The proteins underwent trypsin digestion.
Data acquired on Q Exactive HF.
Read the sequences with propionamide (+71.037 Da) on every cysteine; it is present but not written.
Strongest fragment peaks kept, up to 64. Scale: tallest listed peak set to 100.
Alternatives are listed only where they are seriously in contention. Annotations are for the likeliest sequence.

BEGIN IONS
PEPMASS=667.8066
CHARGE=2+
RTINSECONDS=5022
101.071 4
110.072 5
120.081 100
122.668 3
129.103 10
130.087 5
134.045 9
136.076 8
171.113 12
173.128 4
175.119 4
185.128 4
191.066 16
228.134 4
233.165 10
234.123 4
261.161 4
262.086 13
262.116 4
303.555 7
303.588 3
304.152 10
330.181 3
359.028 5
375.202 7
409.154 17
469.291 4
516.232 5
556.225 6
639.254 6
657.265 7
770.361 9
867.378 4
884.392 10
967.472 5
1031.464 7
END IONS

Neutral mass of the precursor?
From (m/z − 1.00728) × 2 we get 1333.599 Da.

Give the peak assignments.
120.081	immonium F
134.045	y1
171.113	internal-LG
191.066	y2
228.134	internal-LN
233.165	internal-FL-CO
234.123	internal-NF-CO
261.161	internal-FL
262.086	b2
262.116	internal-NF
304.152	y3
375.202	internal-LNF
409.154	b3
556.225	b4
639.254	b5-H2O
657.265	b5
770.361	b6
867.378	b7-NH3
884.392	b7
967.472	b8-CH4SO
1031.464	b8

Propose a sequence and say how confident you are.
M(+15.99)NFFTLNFLGD, 0.99

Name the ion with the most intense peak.
The ion immonium F accounts for m/z 120.081: the immonium ion of phenylalanine.

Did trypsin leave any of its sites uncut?
No.